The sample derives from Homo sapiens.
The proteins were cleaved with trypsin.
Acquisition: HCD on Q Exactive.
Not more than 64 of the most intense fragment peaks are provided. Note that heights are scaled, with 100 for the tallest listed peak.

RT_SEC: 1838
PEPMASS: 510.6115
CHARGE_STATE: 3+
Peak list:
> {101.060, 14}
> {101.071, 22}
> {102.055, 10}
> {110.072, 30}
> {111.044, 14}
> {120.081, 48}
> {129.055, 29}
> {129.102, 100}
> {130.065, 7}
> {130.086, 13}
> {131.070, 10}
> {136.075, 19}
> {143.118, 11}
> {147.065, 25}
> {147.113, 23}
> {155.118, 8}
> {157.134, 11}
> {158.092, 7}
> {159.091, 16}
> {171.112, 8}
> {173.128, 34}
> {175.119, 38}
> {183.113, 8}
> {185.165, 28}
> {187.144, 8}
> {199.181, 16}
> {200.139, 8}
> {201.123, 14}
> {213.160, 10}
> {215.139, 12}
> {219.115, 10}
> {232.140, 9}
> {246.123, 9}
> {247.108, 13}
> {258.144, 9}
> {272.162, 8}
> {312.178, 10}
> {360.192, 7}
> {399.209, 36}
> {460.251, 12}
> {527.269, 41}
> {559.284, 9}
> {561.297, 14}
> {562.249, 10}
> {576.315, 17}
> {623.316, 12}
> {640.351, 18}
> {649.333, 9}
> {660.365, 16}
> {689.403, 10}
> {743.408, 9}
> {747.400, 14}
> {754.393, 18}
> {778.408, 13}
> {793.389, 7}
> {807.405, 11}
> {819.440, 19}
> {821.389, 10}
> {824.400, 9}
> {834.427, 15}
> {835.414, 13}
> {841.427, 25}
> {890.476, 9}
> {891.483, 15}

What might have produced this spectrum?
KAFTQLSNLQSHR
P(correct): 0.99
Other contenders: none found

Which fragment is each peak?
101.071 -> imm. Q; 110.072 -> imm. H; 120.081 -> imm. F; 158.092 -> y1-NH3; 175.119 -> y1; 183.113 -> b2-NH3; 200.139 -> b2; 312.178 -> y2; 399.209 -> y3; 527.269 -> y4; 559.284 -> b5-NH3; 576.315 -> b5; 640.351 -> y5; 689.403 -> b6; 754.393 -> y6; 824.400 -> y7-NH3; 841.427 -> y7; 890.476 -> b8